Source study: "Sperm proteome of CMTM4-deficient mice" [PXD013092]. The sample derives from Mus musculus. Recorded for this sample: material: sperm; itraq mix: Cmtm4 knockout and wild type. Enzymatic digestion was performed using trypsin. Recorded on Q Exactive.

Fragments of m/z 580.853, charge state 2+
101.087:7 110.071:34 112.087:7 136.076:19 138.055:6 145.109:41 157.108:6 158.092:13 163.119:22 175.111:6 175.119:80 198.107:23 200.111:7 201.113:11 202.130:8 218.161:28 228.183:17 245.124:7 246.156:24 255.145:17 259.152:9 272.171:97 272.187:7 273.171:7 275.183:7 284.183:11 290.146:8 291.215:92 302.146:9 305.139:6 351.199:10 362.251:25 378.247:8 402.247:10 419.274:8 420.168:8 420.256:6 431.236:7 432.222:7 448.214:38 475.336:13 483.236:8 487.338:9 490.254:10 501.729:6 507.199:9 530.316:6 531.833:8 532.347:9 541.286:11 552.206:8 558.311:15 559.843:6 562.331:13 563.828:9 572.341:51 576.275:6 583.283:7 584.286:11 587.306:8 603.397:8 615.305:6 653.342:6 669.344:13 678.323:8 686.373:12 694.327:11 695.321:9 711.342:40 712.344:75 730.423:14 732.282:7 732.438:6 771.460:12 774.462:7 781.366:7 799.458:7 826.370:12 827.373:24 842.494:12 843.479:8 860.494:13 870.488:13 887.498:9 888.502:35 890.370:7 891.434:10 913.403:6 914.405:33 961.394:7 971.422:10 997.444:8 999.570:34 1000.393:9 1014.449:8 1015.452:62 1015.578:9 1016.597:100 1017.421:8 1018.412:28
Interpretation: (itraq4)-RQEQIAK(itraq4) (very strong)
Formula: C44[13C]6H89N15[15N]2O14; Matched intensity: 22%; Protein match: Small ribosomal subunit protein eS6 (Rps6, P62754); Species: Mus musculus; Neutral mass: 1159.691 Da
Peak labels: y1 291.215 | prec-NH3^2+ 572.341 | cleaved tag 145.109 | y2 362.251 | b3 558.311 | b4-NH3 669.344 | y6 860.494 | y3 475.336 | b6 870.488 | a5 771.460 | b4 686.373 | y6-H2O 842.494 | b3-NH3 541.286 | y6-NH3 843.479 | y4 603.397 | R-NH3 immonium 112.087 | b5 799.458 | a3 530.316 | y5 732.438